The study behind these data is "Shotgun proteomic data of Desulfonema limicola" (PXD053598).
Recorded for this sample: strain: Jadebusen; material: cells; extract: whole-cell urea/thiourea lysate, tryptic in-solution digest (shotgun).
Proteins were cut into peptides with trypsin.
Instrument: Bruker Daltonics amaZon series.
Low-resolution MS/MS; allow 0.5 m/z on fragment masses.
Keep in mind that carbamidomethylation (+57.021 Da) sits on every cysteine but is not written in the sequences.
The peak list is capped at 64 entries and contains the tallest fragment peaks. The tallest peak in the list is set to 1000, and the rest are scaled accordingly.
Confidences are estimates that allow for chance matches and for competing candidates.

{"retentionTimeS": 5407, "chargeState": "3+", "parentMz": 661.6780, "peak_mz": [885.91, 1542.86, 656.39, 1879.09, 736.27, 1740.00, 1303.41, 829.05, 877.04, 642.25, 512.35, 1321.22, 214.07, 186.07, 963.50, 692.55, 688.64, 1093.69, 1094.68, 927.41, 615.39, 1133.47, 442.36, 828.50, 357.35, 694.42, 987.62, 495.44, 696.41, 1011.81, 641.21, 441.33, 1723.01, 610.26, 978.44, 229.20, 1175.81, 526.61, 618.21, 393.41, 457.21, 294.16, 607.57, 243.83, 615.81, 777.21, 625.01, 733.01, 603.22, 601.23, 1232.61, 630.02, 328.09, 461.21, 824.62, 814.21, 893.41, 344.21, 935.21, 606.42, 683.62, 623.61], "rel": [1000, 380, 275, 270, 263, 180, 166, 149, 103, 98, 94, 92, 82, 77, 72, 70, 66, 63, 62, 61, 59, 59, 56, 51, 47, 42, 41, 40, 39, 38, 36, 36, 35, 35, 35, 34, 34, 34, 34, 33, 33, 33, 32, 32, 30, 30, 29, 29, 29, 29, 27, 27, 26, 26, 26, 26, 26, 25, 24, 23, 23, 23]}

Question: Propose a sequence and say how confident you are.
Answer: NVNIAGSSEDKNFSYIPK
How sure: 99%

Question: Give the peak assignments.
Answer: 214.07 b2; 328.09 b3; 357.35 y3; 441.33 b4; 512.35 b5; 606.42 b12-H2O++; 615.39 b12++; 656.39 b7; 736.27 y13++; 814.21 b15++; 828.50 y15++; 885.91 y16++; 935.21 y17++; 987.62 b10; 1093.69 y9-H2O; 1542.86 y14; 1740.00 b16

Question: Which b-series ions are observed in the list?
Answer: b2, b3, b4, b5, b7, b10, b12, b15 and b16.

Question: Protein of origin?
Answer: Phosphoserine aminotransferase (serC, A0A975BB75), residues 118 to 135.